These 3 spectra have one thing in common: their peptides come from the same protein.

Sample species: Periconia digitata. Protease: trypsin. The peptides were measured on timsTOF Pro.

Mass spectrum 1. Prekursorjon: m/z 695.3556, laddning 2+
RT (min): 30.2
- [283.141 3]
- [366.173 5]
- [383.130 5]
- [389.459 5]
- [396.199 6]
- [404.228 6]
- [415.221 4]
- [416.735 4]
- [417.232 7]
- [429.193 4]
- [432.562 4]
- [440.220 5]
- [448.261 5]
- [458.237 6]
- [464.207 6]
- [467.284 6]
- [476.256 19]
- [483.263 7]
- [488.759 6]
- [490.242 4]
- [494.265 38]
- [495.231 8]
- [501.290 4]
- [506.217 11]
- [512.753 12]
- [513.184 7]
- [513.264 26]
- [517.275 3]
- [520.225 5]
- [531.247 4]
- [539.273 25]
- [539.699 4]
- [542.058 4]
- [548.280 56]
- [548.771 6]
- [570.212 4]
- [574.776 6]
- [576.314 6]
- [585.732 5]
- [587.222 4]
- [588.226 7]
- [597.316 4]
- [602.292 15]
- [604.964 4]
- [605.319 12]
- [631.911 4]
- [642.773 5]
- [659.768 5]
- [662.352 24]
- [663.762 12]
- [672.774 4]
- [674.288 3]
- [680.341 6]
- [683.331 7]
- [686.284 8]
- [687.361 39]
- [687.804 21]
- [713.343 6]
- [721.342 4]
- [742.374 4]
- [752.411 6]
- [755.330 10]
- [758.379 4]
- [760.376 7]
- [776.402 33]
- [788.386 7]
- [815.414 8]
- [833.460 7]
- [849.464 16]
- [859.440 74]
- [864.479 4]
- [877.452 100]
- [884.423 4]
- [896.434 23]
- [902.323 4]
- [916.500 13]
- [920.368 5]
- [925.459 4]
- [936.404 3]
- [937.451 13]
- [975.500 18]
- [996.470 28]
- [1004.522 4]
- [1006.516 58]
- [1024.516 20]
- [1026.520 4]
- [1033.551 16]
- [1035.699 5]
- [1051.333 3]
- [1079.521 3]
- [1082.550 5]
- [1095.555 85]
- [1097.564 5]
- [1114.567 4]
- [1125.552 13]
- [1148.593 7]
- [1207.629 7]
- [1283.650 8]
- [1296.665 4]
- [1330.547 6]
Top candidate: VHASVPANTFAIY 99%
Annotation: 513.264 y4; 896.434 y8; 1082.550 y10; 494.265 b5; 662.352 b7; 776.402 b8; 877.452 b9; 1024.516 b10; 1095.555 b11; 548.280 b11^2; 476.256 b5-H2O; 859.440 b9-H2O; 1006.516 b10-H2O; 539.273 b11-H2O^2; 283.141 internal PAN; 602.292 internal PANTFA

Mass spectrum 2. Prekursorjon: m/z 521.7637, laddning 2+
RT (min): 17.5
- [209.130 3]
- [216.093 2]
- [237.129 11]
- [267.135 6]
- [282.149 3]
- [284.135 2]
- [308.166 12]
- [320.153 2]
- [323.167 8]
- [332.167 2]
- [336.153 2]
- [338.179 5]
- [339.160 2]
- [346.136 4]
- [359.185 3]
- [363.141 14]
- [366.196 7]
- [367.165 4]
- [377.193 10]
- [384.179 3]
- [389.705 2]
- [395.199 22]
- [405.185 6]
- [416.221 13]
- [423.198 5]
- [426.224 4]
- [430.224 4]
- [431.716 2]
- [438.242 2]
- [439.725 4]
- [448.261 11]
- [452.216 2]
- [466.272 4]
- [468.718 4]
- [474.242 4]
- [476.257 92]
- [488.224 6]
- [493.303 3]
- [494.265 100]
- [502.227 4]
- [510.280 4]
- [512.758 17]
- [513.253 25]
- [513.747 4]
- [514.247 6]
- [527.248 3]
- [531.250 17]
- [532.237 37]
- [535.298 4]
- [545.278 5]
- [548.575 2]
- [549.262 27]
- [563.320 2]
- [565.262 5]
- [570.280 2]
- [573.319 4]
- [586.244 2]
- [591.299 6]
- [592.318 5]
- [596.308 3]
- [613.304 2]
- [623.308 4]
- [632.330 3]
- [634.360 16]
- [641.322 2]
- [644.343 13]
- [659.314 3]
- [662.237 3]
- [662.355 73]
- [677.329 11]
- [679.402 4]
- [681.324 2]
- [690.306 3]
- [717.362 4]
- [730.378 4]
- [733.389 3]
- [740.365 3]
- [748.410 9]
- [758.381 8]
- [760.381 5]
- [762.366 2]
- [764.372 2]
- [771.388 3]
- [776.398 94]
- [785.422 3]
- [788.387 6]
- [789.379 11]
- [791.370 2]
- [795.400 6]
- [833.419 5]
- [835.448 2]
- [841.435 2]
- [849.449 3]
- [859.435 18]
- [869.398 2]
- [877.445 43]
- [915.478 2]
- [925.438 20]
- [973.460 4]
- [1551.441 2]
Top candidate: VHASVPANTF 99%
Annotation: 267.135 y2; 452.216 y4; 549.262 y5; 237.129 b2; 308.166 b3; 395.199 b4; 494.265 b5; 662.355 b7; 776.398 b8; 877.445 b9; 531.250 y5-H2O; 532.237 y5-NH3; 717.362 y7-H2O; 788.387 y8-H2O; 789.379 y8-NH3; 925.438 y9-H2O; 377.193 b4-H2O; 476.257 b5-H2O; 573.319 b6-H2O; 644.343 b7-H2O; 758.381 b8-H2O; 859.435 b9-H2O; 430.224 b9-H2O^2; 466.272 a5; 634.360 a7; 849.449 a9; 512.758 parent-H2O^2; 513.253 parent-NH3^2

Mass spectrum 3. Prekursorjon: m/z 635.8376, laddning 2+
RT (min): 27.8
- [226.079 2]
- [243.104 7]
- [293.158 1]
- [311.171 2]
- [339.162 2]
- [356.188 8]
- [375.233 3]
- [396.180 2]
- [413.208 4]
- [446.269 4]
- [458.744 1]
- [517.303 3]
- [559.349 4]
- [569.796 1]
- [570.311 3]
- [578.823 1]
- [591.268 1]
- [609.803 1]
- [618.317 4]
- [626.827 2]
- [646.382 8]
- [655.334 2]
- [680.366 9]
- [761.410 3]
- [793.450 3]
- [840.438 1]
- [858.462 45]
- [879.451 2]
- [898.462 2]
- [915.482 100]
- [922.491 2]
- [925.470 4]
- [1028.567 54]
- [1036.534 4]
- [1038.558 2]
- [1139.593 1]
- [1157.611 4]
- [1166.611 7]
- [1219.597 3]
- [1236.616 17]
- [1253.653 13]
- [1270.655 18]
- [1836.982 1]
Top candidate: NQLGPDSLASLR 99%
Annotation: 375.233 y3; 446.269 y4; 559.349 y5; 646.382 y6; 761.410 y7; 858.462 y8; 915.482 y9; 1028.567 y10; 578.823 y11^2; 243.104 b2; 356.188 b3; 413.208 b4; 898.462 y9-NH3; 1139.593 y11-NH3; 226.079 b2-NH3; 339.162 b3-NH3; 396.180 b4-NH3; 626.827 parent-H2O^2

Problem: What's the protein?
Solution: Nascent polypeptide-associated complex subunit beta (PDIGIT_LOCUS12400, A0A9W4UM73).

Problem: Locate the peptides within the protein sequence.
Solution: VHASVPANTF (101-110), VHASVPANTFAIY (101-113), NQLGPDSLASLR (130-141).

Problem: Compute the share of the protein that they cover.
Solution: Coverage = 25/184 residues = 14%.